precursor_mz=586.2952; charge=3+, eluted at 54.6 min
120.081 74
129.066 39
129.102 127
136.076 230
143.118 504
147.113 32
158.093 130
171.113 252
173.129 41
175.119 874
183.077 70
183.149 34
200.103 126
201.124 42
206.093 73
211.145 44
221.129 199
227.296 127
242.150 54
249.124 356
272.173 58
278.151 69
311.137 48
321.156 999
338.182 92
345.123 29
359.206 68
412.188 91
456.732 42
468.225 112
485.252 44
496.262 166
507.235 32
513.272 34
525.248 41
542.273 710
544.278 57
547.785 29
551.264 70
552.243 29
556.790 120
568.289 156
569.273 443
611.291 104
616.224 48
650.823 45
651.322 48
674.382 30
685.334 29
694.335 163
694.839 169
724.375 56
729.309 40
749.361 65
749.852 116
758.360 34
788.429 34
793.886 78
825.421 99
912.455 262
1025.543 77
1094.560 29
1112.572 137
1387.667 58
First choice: AVAQSGMSLSTIDHSPR (99%)
Mods: none | Molecular formula: C72H121N23O26S | Matched intensity: 47% | Bonds covered: 14 of 16 | Observed mass: 1755.864 Da | Stretches of unproven order: A1-V2, G6-M7
Peak assignments: a2+ (143.118); y1-NH3+ (158.093); b2+ (171.113); internal SL-CO (173.129); y1+ (175.119); internal AQ (200.103); internal SL (201.124); b3+ (242.150); y2+ (272.173); y3+ (359.206); y8++ (456.732); y4+ (496.262); y9++ (513.272); y10-H2O++ (547.785); y10++ (556.790); y5+ (611.291); y12++ (650.823); y12++ M+1 (651.322); y13-H2O++ (685.334); y13++ (694.335); y13++ M+1 (694.839); y6+ (724.375); y14-H2O++ (749.361); y14-NH3++ (749.852); y14++ (758.360); y15++ (793.886); y7+ (825.421); y8+ (912.455); y9+ (1025.543); y10-H2O+ (1094.560); y10+ (1112.572); y13+ (1387.667)

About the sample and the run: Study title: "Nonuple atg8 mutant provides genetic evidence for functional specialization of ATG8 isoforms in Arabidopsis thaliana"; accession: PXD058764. Sampled organism(s): Arabidopsis thaliana. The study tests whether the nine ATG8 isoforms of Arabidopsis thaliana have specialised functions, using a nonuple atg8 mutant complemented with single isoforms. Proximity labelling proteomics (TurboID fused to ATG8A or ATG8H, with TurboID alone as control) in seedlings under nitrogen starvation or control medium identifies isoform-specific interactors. For digestion, trypsin was used. Fragmentation: HCD; instrument: Orbitrap Exploris 480.